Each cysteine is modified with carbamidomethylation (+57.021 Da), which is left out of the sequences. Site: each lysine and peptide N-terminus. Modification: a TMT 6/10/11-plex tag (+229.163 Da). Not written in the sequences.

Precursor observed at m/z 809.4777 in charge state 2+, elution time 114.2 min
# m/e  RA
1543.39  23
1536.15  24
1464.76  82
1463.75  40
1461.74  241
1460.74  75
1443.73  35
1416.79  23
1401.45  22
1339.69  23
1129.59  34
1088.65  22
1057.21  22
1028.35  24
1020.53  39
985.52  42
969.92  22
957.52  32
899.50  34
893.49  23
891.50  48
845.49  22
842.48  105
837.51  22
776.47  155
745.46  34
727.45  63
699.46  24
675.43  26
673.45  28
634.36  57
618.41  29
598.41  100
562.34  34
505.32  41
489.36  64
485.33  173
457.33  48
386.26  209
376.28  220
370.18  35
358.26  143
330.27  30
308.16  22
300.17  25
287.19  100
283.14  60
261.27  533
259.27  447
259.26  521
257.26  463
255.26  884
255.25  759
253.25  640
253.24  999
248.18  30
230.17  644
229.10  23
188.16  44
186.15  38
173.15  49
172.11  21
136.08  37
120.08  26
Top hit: GVVLEDGTEIK
P(correct): 0.99
Alternatives: none close
Molecular formula: C66[13C]8H126N14[15N]2O23 | Theoretical neutral mass: 1616.9391 Da | Error: +1.1 ppm | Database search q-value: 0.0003
Marked peaks: y1 at 376.28, y2 at 489.36, y3 at 618.41, y5 at 776.47, y6 at 891.50, y7 at 1020.53, b1 at 287.19, b2 at 386.26, b3 at 485.33, b4 at 598.41, b5 at 727.45, b6 at 842.48, b7 at 899.50, b9 at 1129.59, a2 at 358.26, a3 at 457.33, a5 at 699.46, tag ion at 230.17

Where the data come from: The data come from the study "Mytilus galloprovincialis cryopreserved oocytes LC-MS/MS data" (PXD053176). Sample: Mytilus galloprovincialis. Digestion: trypsin. Mass spectrometer used: LTQ Orbitrap Elite.